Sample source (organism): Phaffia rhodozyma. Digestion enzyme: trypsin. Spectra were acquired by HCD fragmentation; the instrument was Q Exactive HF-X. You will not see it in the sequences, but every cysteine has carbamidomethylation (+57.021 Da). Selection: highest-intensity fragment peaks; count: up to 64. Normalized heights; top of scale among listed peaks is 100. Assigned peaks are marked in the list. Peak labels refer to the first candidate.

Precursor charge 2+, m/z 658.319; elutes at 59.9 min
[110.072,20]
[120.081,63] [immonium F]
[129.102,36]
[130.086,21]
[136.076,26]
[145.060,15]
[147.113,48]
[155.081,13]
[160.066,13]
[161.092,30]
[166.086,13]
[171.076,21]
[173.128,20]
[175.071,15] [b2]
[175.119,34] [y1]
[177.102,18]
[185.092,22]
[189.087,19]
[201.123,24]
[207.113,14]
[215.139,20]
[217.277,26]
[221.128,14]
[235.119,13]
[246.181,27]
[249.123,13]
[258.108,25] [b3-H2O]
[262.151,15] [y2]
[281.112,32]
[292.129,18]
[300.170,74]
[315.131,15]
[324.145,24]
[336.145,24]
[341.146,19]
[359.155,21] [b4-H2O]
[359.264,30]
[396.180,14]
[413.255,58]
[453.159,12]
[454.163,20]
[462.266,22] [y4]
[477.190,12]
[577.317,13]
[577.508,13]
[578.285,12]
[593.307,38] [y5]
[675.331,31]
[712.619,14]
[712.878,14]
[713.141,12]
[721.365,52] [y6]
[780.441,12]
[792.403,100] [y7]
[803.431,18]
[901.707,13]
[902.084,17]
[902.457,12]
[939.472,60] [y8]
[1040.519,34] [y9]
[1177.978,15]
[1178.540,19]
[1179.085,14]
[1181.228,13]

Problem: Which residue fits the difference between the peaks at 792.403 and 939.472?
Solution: That is a gap of 147.069, so it matches phenylalanine (F) (residue mass 147.068).

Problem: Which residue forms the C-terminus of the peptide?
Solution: Arginine, symbol R.

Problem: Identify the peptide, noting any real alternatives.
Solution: {"SSTTFAQMSLSR": "secure"}

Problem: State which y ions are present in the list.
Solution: y1, y2, y4, y5, y6, y7, y8 and y9.